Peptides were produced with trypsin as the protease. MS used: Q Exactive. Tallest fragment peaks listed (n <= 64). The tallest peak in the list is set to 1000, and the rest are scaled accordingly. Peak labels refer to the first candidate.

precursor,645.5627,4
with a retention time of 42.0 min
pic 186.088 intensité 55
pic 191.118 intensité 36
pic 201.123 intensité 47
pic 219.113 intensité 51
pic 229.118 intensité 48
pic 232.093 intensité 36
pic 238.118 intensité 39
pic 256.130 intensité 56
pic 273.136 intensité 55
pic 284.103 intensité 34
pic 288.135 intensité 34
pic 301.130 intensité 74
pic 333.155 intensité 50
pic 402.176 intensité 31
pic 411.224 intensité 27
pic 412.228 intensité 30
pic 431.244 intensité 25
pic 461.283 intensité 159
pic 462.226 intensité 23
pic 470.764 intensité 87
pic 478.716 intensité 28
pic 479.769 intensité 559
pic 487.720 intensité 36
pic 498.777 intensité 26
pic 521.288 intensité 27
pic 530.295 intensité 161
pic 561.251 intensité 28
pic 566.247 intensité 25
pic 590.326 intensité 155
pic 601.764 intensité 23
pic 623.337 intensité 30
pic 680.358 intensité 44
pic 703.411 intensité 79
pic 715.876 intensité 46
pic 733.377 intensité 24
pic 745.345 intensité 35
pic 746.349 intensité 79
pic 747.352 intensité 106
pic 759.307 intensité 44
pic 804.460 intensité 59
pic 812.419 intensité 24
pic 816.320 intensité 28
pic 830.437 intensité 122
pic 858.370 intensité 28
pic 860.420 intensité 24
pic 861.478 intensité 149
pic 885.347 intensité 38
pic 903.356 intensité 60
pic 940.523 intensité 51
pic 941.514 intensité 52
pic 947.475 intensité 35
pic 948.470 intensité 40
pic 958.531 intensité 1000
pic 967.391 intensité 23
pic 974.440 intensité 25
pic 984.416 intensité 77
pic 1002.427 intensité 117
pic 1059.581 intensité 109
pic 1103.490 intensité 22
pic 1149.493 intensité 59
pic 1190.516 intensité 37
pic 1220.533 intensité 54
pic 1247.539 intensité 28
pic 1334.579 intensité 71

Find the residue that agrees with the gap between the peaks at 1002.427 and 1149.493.
Spacing 147.066 -> phenylalanine (F), residue mass 147.068.

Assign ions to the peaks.
461.283 y4 | 590.326 y5 +E | 703.411 y6 +L | 804.460 y7 +T | 861.478 y8 +G | 431.244 y8++ | 958.531 y9 +P | 479.769 y9++ | 1059.581 y10 +T | 530.295 y10++ | 623.337 y11++ +W | 680.358 y12++ +N | 715.876 y13++ +A | 232.093 b3 +SGS | 759.307 b7 | 816.320 b8 +G | 903.356 b9 +S | 1002.427 b10 +V | 1149.493 b11 +F | 1220.533 b12 +A | 1334.579 b13 +N | 940.523 y9-H2O | 941.514 y9-NH3 | 470.764 y9-H2O++ | 521.288 y10-H2O++ | 830.437 y15-NH3++ | 885.347 b9-H2O | 984.416 b10-H2O | 566.247 b11-H2O++ | 601.764 b12-H2O++ | 860.420 prec+++ | 186.088 internal AN | 191.118 internal FA-CO | 219.113 internal FA | 238.118 internal TPG-H2O | 256.130 internal TPG | 273.136 internal NW-CO | 288.135 internal WT | 301.130 internal NW | 333.155 internal FAN | 402.176 internal NWT

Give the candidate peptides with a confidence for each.
SGSNEFHGSVFANWTPGTLEGTRK
Chance of being right: 99%
Also possible: n/a

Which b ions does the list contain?
b3, b7, b8, b9, b10, b11, b12 and b13.

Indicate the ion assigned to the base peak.
The identity of the m/z 958.531 peak is y9: the last 9 residues (PGTLEGTRK), charge 1+.